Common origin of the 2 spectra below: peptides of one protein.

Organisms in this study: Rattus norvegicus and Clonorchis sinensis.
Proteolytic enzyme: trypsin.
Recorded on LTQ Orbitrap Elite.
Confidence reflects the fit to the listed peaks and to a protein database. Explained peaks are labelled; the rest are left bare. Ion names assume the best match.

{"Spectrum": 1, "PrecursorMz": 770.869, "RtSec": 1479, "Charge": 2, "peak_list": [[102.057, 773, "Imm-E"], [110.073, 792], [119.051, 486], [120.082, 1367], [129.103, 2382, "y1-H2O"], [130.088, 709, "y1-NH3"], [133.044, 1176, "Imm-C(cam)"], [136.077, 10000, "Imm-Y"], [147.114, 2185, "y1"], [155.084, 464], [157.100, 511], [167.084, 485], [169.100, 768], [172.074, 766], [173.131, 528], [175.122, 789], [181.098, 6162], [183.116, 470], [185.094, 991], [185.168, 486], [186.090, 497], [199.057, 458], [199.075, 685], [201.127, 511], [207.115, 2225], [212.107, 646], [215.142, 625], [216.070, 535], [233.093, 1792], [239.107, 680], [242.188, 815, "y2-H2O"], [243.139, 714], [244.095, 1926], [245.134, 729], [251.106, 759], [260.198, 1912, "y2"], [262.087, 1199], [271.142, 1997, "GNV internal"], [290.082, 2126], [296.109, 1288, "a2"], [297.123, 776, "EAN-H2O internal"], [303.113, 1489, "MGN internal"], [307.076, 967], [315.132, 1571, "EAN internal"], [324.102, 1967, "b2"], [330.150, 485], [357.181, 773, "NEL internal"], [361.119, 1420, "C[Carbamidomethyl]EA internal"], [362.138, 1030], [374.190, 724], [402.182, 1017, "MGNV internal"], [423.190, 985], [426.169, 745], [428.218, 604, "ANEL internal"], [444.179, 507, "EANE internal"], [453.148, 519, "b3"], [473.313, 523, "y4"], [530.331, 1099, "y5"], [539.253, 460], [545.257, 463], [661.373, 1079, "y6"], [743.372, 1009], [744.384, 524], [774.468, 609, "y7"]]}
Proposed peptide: YC[Carbamidomethyl]EANELMGNVIK
Chance of being right: 0.99

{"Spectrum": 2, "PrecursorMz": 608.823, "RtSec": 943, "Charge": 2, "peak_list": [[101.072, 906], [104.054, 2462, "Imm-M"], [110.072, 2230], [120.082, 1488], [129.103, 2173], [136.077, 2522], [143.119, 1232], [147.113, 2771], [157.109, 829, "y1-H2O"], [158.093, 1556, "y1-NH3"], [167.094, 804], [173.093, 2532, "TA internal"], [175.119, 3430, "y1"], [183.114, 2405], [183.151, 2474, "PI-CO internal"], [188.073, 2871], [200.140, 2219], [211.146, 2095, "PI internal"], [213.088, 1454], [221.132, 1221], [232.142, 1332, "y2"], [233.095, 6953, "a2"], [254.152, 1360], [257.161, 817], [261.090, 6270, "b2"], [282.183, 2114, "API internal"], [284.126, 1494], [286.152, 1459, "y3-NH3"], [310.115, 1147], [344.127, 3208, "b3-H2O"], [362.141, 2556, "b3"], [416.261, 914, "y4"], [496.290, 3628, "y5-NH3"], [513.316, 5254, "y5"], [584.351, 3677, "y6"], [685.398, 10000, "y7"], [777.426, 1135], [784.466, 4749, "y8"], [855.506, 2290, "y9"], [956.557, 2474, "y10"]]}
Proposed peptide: METAVTAPIAGR
Chance of being right: 0.99

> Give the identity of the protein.
Pyruvate carboxylase (CSKR_100146, A0A8T1LZE6, Clonorchis sinensis).

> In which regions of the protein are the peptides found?
YCEANELMGNVIK (901-913), METAVTAPIAGR (1151-1162).

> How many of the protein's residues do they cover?
25 of 1185 residues, which is 2%.